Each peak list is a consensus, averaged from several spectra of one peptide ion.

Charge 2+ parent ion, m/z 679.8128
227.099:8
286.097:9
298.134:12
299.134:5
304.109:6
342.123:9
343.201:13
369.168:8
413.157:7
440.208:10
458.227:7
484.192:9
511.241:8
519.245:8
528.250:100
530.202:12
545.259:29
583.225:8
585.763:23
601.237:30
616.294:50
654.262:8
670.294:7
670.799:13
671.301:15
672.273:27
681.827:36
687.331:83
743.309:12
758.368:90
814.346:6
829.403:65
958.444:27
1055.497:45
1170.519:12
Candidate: STDPEAAAASDAPR, 99%
Modified residues: none; Bonds covered: 10 of 13; Order not shown by the fragments: S1-T2, A12-R14
Ion assignments: 227.10 -> internal PE, 286.10 -> b3-H2O, 298.13 -> internal PEA, 299.13 -> internal PEA isotope, 304.11 -> b3, 342.12 -> internal DPE, 343.20 -> y3, 369.17 -> internal PEAA, 413.16 -> internal DPEA, 440.21 -> internal PEAAA, 458.23 -> y4, 511.24 -> internal PEAAAA, 519.25 -> y11-H2O++, 528.25 -> y11++, 530.20 -> b5, 545.26 -> y5, 583.23 -> b6-H2O, 585.76 -> y12++, 601.24 -> b6, 616.29 -> y6, 654.26 -> b7-H2O, 670.80 -> prec-H2O++, 671.30 -> prec-H2O++ isotope, 672.27 -> b7, 687.33 -> y7, 743.31 -> b8, 758.37 -> y8, 814.35 -> b9, 829.40 -> y9, 958.44 -> y10, 1055.50 -> y11, 1170.52 -> y12

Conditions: Sample source (organism): Zea mays. Fragment ions were generated by CID.